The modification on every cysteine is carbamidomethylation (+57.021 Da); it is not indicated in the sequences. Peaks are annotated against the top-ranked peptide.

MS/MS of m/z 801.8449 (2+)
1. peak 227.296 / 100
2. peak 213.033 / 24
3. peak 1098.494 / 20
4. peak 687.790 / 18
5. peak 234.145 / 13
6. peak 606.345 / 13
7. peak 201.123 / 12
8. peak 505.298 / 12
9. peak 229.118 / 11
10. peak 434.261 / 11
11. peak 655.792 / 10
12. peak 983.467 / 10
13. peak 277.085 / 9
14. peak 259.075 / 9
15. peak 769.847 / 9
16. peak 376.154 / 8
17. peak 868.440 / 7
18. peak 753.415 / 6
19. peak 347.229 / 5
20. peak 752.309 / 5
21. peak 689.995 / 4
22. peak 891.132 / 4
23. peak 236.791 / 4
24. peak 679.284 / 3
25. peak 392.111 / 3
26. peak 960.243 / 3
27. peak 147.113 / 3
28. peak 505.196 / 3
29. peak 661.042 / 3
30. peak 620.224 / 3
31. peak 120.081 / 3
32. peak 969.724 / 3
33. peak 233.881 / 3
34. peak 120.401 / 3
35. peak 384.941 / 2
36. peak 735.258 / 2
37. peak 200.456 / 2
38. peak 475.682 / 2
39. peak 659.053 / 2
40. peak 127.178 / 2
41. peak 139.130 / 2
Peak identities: F immonium 120.081; y1 147.113; a2 201.123; b2 229.118; y2 234.145; int EM[Oxidation]-H2O 259.075; int EM[Oxidation] 277.085; y3 347.229; b3 376.154; int M[Oxidation]ED 392.111; y4 434.261; b4 505.196; y5 505.298; y6 606.345; b5 620.224; y12-CH4SO 2+ 655.792; y12 2+ 687.790; y13 2+ 752.309; y7 753.415; precursor-CH4SO 2+ 769.847; y8 868.440; y9 983.467; y10 1098.494
Ranking:
#1 VEM[Oxidation]EDDDFTASLSK - 0.99
Modifications: oxidation on M3 | Molecular formula: C66H103N15O29S | Monoisotopic mass: 1601.6767 Da | Mass error: -0.9 ppm | Explained intensity: 55% | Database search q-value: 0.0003 | Protein: Voltage-dependent calcium channel subunit alpha-2/delta-1 (CACNA2D1, P54289) | Protein positions: 958-971 | Organism: Homo sapiens | Specificity: one end was not made by the enzyme

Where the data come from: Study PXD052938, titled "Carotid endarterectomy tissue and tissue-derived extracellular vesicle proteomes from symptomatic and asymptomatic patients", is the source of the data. Sample species: Homo sapiens. Enzymatic digestion was performed using trypsin. Fragmentation was carried out by HCD, with Orbitrap Exploris 480 as the instrument.